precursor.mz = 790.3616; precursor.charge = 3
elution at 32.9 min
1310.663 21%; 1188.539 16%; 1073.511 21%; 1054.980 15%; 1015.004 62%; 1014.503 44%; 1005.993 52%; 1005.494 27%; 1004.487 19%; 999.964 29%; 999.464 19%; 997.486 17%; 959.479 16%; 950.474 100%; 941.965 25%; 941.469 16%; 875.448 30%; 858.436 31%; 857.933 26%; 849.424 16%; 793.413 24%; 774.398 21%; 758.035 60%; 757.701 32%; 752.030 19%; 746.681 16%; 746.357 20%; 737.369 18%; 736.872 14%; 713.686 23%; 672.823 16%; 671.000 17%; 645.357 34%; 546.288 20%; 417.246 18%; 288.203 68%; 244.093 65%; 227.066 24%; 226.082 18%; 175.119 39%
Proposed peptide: DQQGQELKRDS(+79.97)ETEVEELR [very strong]
Modifications: phosphorylation on S11 | Formula: C92H154N29O42P | Intensity explained: 76% | Cleavages seen: 10 of 18 | Protein: Oxidation resistance protein 1 (Oxr1, Q4KMM3) | Organism: Mus musculus | Residues the ladder does not order: D1-Q2, G4-S11
Peak annotations: {"950.474": "y16-H3PO4^2", "288.203": "y2", "244.093": "b2", "1015.004": "y17-H3PO4^2 iso1", "758.035": "prec-H3PO4^3 iso1", "1014.503": "y17-H3PO4^2", "175.119": "y1", "645.357": "y5", "757.701": "prec-H3PO4^3", "858.436": "y14-H3PO4^2 iso1", "875.448": "y7", "999.964": "y16^2 iso1", "857.933": "y14-H3PO4^2", "793.413": "y13-H3PO4^2", "227.066": "b2-NH3", "774.398": "y6", "1073.511": "y9-H3PO4", "546.288": "y4", "999.464": "y16^2", "1004.487": "y8", "417.246": "y3", "737.369": "y12-H3PO4^2 iso1", "226.082": "b2-H2O", "1188.539": "y10-H3PO4", "672.823": "y11-H3PO4^2", "1054.980": "y17-NH3^2", "736.872": "y12-H3PO4^2"}

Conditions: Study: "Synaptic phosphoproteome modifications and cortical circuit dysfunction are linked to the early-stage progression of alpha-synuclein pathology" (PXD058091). The specimen is from Mus musculus. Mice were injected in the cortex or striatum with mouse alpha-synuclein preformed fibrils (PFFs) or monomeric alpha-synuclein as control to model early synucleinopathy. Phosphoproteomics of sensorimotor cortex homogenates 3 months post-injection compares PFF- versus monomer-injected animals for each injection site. The sample: strain: C57; material: sensorimotor cortex homogenate; treatment: alpha-synuclein preformed fibrils; time: 3 months post-injection; extract: phosphopeptide enrichment (PolyMAC). Digestion of the proteins employed trypsin. Instrument and fragmentation method: Orbitrap Fusion Lumos, HCD.